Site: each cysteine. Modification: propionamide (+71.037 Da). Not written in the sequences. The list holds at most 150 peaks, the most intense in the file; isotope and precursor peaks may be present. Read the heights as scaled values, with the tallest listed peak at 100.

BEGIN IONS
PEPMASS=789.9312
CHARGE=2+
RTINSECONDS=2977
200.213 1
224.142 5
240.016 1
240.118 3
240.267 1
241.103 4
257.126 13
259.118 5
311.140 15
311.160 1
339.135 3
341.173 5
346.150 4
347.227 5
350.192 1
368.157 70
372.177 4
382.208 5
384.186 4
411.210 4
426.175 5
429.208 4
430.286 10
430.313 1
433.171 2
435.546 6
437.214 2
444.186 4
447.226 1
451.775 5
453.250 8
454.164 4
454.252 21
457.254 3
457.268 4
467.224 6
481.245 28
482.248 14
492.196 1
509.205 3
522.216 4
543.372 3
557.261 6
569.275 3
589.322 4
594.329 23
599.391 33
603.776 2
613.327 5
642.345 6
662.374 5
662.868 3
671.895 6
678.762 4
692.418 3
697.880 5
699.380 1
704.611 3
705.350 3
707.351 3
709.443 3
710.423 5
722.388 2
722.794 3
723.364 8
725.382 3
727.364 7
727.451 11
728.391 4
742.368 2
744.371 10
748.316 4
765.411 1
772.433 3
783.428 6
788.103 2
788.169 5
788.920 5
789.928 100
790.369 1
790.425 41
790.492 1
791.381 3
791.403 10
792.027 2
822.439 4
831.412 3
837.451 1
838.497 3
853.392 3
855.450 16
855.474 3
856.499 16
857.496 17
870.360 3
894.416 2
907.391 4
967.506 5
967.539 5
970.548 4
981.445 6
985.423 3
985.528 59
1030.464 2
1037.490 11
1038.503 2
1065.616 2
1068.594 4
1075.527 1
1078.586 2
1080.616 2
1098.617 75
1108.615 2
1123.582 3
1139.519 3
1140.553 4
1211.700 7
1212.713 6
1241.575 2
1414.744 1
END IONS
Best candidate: [Gln->pyro-Glu]-QQQILEEQGLGKPK
P(correct): 99%
Modifications: cyclisation to pyroglutamate on the N-terminus; Molecular formula: C69H115N19O23; Share of listed intensity explained: 60%; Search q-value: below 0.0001; Protein: Calmodulin-regulated spectrin-associated protein 1 (CAMSAP1, Q5T5Y3); Location: 1349-1362; Protein's organism: Homo sapiens; Order not fixed by the main ion series: Q1-Q3, L10-K14
What each peak is: 789.928: prec 2+, 1098.617: y10, 368.157: b3, 985.528: y9, 790.425: prec 2+ 13C, 599.391: y6, 481.245: b4, 594.329: b5, 857.496: y8 13C, 856.499: y8, 482.248: b4 13C, 257.126: int(QQ), 727.451: y7, 1037.490: b9, 453.250: a4, 723.364: b6, 1211.700: y11, 1212.713: y11 13C, 967.506: y9-H2O, 710.423: y7-NH3, 372.177: int(LEE), 705.350: b6-H2O, 1080.616: y10-H2O, 1414.744: b13-H2O

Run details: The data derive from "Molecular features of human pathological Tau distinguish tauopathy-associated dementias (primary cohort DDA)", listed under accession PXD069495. Species sampled: Homo sapiens. The peptides come from proteins digested with trypsin. These spectra were measured on timsTOF Pro.